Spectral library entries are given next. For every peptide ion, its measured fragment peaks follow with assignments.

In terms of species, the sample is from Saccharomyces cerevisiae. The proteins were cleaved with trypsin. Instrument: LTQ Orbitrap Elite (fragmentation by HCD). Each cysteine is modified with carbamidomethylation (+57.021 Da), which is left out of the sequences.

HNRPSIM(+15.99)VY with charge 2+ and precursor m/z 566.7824
136.076 [11] = imm(Y), 178.431 [4], 182.080 [10] = y1, 249.159 [27], 277.155 [12], 281.148 [16] = y2, 309.670 [4], 322.274 [4]
394.715 [16], 408.211 [10] = b3, 414.735 [7], 419.192 [8], 426.711 [100] = b7 2+, 427.704 [15], 428.196 [19], 444.247 [15]
446.741 [4], 462.252 [18], 476.245 [77] = b8 2+, 486.610 [5], 534.784 [87] = prec-CH4SO 2+, 542.262 [8], 551.263 [8], 557.270 [6]
557.775 [10] = prec-H2O 2+, 584.617 [5], 620.790 [5], 705.377 [13] = b6, 716.400 [4], 758.153 [5], 762.230 [4], 837.377 [8]
852.423 [19] = b7, 854.411 [10], 855.398 [24], 890.470 [5], 919.467 [6], 952.498 [5], 995.509 [25] = y8, 1073.944 [5]
Conf.: confident

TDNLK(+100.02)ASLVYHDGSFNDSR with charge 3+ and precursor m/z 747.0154
184.097 [14], 189.088 [7] = a2, 217.082 [15] = b2, 262.151 [27] = y2, 331.125 [26] = b3, 416.215 [9] = a4, 444.209 [18] = b4, 517.720 [7] = y9 2+
599.264 [9], 599.752 [8], 648.782 [9] = y11 2+, 655.305 [8] = b5-NH3, 656.802 [12], 672.324 [7] = b5, 674.992 [10] = y17 3+, 705.335 [9] = y12 2+
713.676 [7], 714.011 [13], 735.676 [9], 741.024 [13] = prec-H2O 3+, 741.343 [22] = prec-NH3 3+, 741.689 [9], 748.846 [27] = y13 2+, 782.354 [7] = y7
784.362 [100] = y14 2+, 878.399 [17], 878.912 [7], 889.922 [11], 897.375 [9] = y8, 898.417 [73] = y15 2+, 903.415 [9], 954.957 [17] = y16 2+
955.985 [7], 1011.982 [25] = y17 2+, 1034.448 [7] = y9, 1069.507 [7] = y18 2+, 1074.991 [15], 1197.508 [10] = y10, 1215.555 [13], 1312.609 [12]
Conf.: probable

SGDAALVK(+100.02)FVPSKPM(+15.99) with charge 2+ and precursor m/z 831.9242
136.726 [4], 263.105 [23] = y2, 299.062 [8], 308.453 [4], 313.188 [7] = internal-PSK, 331.124 [6] = b4, 334.369 [4], 355.069 [34]
359.033 [7], 376.188 [4] = internal-K(+100.02)F, 384.155 [7] = b5-H2O, 400.656 [5], 402.160 [24] = b5, 415.040 [7], 429.088 [5], 470.223 [4]
481.356 [4], 497.239 [9] = b6-H2O, 515.245 [36] = b6, 575.286 [100] = y5, 586.329 [5], 588.271 [5], 614.313 [25] = b7, 674.357 [29] = y6
777.378 [4], 821.423 [44] = y7, 824.421 [8] = b8-H2O, 842.422 [16] = b8, 943.497 [4], 971.489 [8] = b9-H2O, 989.490 [26] = b9, 992.598 [5]
1049.533 [53] = y8, 1050.550 [14], 1088.569 [18] = b10, 1089.588 [9], 1148.605 [36] = y9, 1149.636 [9], 1251.657 [4], 1261.708 [12]
Conf.: probable